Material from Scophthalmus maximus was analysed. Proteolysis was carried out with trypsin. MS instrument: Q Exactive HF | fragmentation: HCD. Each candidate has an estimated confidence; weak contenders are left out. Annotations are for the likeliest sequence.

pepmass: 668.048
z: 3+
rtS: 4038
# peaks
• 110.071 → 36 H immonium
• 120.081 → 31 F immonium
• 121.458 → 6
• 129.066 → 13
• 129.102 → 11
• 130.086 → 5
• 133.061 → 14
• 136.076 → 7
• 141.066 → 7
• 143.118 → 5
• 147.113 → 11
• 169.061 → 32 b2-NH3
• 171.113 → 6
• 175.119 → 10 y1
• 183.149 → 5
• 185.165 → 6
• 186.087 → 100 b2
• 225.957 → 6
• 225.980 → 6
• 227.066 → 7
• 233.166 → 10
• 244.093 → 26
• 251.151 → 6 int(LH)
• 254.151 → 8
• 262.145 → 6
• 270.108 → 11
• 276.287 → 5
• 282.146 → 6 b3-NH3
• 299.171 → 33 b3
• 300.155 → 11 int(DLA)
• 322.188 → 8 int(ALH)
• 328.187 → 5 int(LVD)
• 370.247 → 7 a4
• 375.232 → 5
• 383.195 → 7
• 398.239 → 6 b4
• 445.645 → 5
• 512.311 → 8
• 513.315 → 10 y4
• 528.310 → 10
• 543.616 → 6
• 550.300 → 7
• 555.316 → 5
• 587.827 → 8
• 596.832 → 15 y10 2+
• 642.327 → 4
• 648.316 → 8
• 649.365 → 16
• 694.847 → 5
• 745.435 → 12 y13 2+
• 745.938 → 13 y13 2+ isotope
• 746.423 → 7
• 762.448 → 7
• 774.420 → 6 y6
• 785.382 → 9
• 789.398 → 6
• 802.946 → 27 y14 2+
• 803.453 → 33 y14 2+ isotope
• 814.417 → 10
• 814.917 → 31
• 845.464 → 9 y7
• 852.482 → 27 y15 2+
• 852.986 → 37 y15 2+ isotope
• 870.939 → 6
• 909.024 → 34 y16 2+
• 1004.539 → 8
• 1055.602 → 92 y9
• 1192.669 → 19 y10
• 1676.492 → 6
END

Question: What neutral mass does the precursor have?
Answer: Using (m/z − 1.00728) × 3, the mass is 2001.122 Da.

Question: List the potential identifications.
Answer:
- GQLVDLALHPIANFPIQR | secure, 99%